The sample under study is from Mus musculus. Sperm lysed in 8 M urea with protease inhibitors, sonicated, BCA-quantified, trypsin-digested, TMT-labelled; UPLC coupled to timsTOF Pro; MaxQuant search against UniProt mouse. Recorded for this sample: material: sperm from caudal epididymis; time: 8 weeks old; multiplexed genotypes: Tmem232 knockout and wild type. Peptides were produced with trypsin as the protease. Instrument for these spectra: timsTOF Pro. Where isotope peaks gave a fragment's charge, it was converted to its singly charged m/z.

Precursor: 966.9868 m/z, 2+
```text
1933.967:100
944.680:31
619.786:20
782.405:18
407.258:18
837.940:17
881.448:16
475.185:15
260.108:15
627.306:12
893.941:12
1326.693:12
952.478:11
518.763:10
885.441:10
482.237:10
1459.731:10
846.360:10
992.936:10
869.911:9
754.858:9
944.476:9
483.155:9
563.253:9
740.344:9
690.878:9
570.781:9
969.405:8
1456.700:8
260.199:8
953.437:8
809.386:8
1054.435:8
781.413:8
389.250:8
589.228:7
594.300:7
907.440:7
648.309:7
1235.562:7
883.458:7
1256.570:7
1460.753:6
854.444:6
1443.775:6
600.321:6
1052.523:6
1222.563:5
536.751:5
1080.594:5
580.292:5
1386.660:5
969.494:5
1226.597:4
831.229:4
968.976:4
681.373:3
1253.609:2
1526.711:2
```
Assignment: GAMLTHENVVSNMAAFLK
Assignment confidence: 0.99
Modified residues: none
Molecular formula: C84H137N23O25S2
Calculated mass: 1931.9597 Da
Error: -0.4 ppm
Backbone bonds with an ion: 9 of 17
From protein: Long-chain-fatty-acid--CoA ligase 5 (Acsl5, Q8JZR0)
Residues: 270-287
Neutral mass: 1931.959 Da
Residues the ladder does not order: G1-M3, L4-T5, H6-E7, N8-V9, S11-N12, M13-A15
Fragment matches:
y2: 260.199
y3: 407.258
y8: 881.448
y13: 1459.731
b3: 260.108
b7: 740.344
b9: 953.437
b10: 1052.523
b12: 1253.609
b12 2+: 627.306
b15: 1526.711
b17 2+: 893.941
b12-H2O: 1235.562
b15-H2O 2+: 754.858